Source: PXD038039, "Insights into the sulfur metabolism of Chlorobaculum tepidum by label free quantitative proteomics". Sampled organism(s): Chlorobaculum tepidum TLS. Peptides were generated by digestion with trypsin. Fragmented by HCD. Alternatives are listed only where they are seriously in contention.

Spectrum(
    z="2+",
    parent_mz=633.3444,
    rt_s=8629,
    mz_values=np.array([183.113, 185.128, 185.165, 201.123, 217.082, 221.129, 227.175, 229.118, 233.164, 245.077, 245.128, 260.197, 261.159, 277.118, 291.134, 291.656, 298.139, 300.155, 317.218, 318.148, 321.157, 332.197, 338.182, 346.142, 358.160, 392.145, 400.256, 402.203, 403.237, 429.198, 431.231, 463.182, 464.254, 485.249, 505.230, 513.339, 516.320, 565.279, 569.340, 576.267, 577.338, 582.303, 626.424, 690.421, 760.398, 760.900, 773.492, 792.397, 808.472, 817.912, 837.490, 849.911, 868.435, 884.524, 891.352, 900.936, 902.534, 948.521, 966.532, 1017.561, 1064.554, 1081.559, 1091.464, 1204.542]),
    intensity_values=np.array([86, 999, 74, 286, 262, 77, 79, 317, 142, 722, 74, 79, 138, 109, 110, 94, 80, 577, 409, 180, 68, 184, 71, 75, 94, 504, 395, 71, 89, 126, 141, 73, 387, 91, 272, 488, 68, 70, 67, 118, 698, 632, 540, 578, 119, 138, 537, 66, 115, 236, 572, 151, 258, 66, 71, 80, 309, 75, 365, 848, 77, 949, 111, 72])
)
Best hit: ALDEFIIM[Oxidation]GIK, probability 99%
Chemical formula: C58H96N12O17S
Backbone bonds with an ion: 8 of 10
Organism: Chlorobaculum tepidum
Observed mass: 1264.674 Da
Order not shown by the fragments: A1-L2, I10-K11
Fragment ions: b2+ 185.128, y2+ 260.197, b3+ 300.155, y3+ 317.218, int IM[Oxidation]G 318.148, int LDE 358.160, int DEF 392.145, y4-CH4SO+ 400.256, b4+ 429.198, int IIM[Oxidation]G 431.231, y4+ 464.254, int LDEF 505.230, y5-CH4SO+ 513.339, b5+ 576.267, y5+ 577.338, y6-CH4SO+ 626.424, y6+ 690.421, y7-CH4SO+ 773.492, y7+ 837.490, y8-CH4SO+ 902.534, y8-H2O+ 948.521, y8+ 966.532, y9-CH4SO+ 1017.561, y9+ 1081.559
Further peaks fit a co-eluting peptide: VTDIM[Oxidation]RDEDLLPFYR [z=3] - b2+ 201.123, y2+ 338.182, y3+ 485.249, y4+ 582.303, y6+ 808.472, b9+ 1091.464